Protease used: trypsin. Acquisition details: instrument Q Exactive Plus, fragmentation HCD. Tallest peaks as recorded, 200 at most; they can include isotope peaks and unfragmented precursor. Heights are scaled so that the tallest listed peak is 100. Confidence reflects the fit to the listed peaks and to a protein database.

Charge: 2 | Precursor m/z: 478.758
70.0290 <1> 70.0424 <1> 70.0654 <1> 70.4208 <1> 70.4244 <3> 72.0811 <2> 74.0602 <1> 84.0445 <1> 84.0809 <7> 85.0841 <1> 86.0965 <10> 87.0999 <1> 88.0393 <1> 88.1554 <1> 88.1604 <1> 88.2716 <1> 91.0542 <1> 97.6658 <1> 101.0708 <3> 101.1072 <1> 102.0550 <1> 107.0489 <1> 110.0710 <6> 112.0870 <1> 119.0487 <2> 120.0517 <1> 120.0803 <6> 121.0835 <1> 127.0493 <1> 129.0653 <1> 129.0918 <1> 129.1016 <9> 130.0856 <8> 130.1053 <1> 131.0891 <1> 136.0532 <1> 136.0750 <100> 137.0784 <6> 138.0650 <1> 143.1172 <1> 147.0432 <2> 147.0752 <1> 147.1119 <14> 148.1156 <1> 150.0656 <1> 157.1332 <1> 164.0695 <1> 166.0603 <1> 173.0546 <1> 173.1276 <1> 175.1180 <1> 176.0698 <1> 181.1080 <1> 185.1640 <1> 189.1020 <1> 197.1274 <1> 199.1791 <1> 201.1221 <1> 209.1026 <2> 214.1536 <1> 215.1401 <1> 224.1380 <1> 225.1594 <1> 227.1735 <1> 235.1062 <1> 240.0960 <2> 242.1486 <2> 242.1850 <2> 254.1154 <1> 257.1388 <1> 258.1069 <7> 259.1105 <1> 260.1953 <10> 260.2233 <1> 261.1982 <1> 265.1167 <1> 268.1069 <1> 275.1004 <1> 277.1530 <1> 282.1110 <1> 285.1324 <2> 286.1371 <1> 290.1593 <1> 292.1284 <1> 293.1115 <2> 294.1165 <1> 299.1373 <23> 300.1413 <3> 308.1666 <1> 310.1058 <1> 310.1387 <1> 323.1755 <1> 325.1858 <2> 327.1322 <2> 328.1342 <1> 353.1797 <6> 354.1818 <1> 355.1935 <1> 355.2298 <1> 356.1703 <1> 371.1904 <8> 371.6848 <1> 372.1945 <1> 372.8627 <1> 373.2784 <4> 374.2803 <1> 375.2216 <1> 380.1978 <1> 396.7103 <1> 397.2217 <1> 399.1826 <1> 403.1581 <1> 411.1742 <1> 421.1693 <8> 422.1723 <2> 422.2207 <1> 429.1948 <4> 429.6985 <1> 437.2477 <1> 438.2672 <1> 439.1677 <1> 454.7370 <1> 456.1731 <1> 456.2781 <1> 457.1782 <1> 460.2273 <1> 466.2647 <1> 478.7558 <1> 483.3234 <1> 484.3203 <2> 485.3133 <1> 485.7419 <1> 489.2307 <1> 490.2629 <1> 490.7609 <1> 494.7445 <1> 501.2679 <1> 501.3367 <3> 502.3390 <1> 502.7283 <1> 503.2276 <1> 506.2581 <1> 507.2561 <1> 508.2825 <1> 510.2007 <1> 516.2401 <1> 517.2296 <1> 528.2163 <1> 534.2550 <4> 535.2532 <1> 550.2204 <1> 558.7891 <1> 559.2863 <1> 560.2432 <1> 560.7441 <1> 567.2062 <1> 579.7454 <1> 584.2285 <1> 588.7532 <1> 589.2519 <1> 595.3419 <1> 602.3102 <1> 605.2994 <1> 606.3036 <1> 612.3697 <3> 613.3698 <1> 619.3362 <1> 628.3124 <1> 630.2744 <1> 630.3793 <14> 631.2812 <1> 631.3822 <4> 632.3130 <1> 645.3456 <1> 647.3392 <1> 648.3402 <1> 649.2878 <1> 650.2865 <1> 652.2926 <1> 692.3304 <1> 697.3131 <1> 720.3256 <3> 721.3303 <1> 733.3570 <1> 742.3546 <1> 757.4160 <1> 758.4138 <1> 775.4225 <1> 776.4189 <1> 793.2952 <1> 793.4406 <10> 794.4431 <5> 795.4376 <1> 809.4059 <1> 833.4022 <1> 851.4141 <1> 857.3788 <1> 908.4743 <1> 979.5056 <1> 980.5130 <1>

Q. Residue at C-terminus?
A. Lysine, i.e. K.

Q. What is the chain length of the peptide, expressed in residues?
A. It has 7 residues.

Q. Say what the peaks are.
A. 136.0750 (imm Y), 299.1373 (a2), 147.1119 (y1), 630.3793 (y5), 793.4406 (y6), 260.1953 (y2), 86.0965 (imm L/I), 129.1016 (y1-H2O), 130.0856 (y1-NH3), 421.1693 (int. YEQ), 371.1904 (int. EQL), 84.0809 (imm K-NH3), 258.1069 (int. EQ), 137.0784 (imm Y iso1), 353.1797 (int. EQL-H2O), 794.4431 (y6 iso1), 534.2550 (int. YEQL), 631.3822 (y5 iso1), 373.2784 (y3), 612.3697 (y5-H2O), 101.0708 (imm Q), 300.1413 (a2 iso1), 501.3367 (y4), 240.0960 (int. EQ-H2O), 327.1322 (b2), 293.1115 (int. YE), 242.1486 (int. QL), 422.1723 (int. YEQ iso1), 242.1850 (y2-H2O), 535.2532 (int. YEQL iso1), 355.2298 (int. QLI), 372.1945 (int. EQL iso1), 84.0445 (imm E-H2O), 613.3698 (y5-H2O iso1), 483.3234 (y4-H2O), 261.1982 (y2 iso1), 214.1536 (int. QL-CO), 199.1791 (int. LI-CO), 354.1818 (int. EQL-H2O iso1), 456.1731 (b3), 265.1167 (int. YE-CO), 148.1156 (y1 iso1), 374.2803 (y3 iso1), 101.1072 (imm K), 102.0550 (imm E), 584.2285 (b4), 502.3390 (y4 iso1), 130.1053 (y1-H2O iso1), 227.1735 (int. LI), 87.0999 (imm L/I iso1), 397.2217 (y6²⁺), 259.1105 (int. EQ iso1), 567.2062 (b4-NH3), 697.3131 (b5), 294.1165 (int. YE iso1), 131.0891 (y1-NH3 iso1), 403.1581 (int. YEQ-H2O), 328.1342 (b2 iso1), 85.0841 (imm K-NH3 iso1), 478.7558 (precursor²⁺), 275.1004 (int. YE-H2O)

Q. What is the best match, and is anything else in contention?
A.
* YYEQLIK (99%)

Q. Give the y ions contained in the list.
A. y1, y2, y3, y4, y5 and y6.